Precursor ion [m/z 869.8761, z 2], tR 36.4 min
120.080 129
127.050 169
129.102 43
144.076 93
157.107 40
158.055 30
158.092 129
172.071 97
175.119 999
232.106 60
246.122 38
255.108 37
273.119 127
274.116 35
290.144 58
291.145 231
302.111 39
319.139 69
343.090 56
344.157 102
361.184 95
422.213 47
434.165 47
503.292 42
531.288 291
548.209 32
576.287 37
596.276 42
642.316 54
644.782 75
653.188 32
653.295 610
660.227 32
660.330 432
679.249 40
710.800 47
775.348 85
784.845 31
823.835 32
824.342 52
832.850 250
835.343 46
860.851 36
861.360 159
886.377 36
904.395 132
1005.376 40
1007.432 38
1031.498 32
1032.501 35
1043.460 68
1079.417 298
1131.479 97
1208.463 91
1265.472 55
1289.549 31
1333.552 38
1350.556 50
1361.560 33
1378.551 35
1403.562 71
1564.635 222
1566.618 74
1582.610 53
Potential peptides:
#1 (cam)-NFDNMREDEGLADR, 0.85
Mods: carbamidomethylation on the N-terminus; Elemental formula: C69H107N23O28S; Calculated mass: 1737.7377 Da; Precursor mass error: -0.0 ppm; Matched intensity: 77%; Bond coverage: 13 of 13; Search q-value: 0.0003; Protein match: Alkyl hydroperoxide reductase C (ahpC, P0AE10)
Ions assigned:
120.080 129 immonium F
127.050 169 unassigned
129.102 43 unassigned
144.076 93 a1
157.107 40 y1-18
158.055 30 unassigned
158.092 129 y1-17
172.071 97 b1
175.119 999 y1
232.106 60 unassigned
246.122 38 unassigned
255.108 37 unassigned
273.119 127 y2-17
274.116 35 unassigned
290.144 58 y2
291.145 231 a2
302.111 39 b2-17
319.139 69 b2
343.090 56 unassigned
344.157 102 y3-17
361.184 95 y3
422.213 47 unassigned
434.165 47 b3
503.292 42 unassigned
531.288 291 y5
548.209 32 b4
576.287 37 unassigned
596.276 42 y10^2
642.316 54 y6-18
644.782 75 y11-17^2
653.188 32 unassigned
653.295 610 y11^2
660.227 32 unassigned
660.330 432 y6
679.249 40 b5
710.800 47 y12^2
775.348 85 y7
784.845 31 unassigned
823.835 32 unassigned
824.342 52 unassigned
832.850 250 unassigned
835.343 46 b6
860.851 36 unassigned
861.360 159 precursor-17^2
886.377 36 y8-18
904.395 132 y8
1005.376 40 unassigned
1007.432 38 unassigned
1031.498 32 unassigned
1032.501 35 unassigned
1043.460 68 y9-17
1079.417 298 b8
1131.479 97 unassigned
1208.463 91 b9
1265.472 55 b10
1289.549 31 unassigned
1333.552 38 unassigned
1350.556 50 unassigned
1361.560 33 b11-17
1378.551 35 b11
1403.562 71 y12-17
1564.635 222 b13
1566.618 74 unassigned
1582.610 53 unassigned

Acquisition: In terms of species, the sample is from Escherichia coli. Digested with trypsin. Spectra were acquired by HCD fragmentation; the instrument was Q Exactive.